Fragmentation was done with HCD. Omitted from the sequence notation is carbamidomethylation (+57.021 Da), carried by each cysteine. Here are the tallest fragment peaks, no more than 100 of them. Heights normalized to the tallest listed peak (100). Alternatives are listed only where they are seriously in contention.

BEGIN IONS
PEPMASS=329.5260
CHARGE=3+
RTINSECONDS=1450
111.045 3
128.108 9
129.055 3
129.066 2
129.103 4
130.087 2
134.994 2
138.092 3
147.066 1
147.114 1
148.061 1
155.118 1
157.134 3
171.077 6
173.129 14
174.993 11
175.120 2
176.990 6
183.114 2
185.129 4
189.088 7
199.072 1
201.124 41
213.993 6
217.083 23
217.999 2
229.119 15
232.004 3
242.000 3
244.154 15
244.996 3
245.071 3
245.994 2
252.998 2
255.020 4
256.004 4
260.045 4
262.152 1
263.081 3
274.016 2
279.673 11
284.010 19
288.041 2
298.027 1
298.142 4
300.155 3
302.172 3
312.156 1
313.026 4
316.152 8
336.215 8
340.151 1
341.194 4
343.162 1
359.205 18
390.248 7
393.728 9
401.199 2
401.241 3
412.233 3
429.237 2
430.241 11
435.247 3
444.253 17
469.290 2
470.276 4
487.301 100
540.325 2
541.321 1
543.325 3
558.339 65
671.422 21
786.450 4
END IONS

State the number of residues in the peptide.
Residues: 9.

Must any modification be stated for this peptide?
No, none to report.

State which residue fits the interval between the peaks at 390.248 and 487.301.
Gap of 97.053 observed, consistent with residue mass 97.053 for proline (P).

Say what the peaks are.
129.10 y1-H2O; 130.09 y1-NH3; 147.11 y1; 157.13 int. IA-CO; 173.13 a2; 183.11 b2-H2O; 185.13 int. IA; 189.09 int. TD-CO; 199.07 int. TD-H2O; 201.12 b2; 217.08 int. TD; 229.12 int. DI; 244.15 y4(2+); 279.67 y5(2+); 298.14 b3-H2O; 300.16 int. DIA; 316.15 b3; 336.22 y6(2+); 341.19 int. PSR; 390.25 y3; 393.73 y7(2+); 401.24 a4; 412.23 int. APSR; 429.24 b4; 435.25 y8-H2O(2+); 444.25 y8(2+); 469.29 y4-H2O; 470.28 y4-NH3; 487.30 y4; 540.33 y5-H2O; 558.34 y5; 671.42 y6; 786.45 y7

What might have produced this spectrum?
VTDIAPSRK [99%]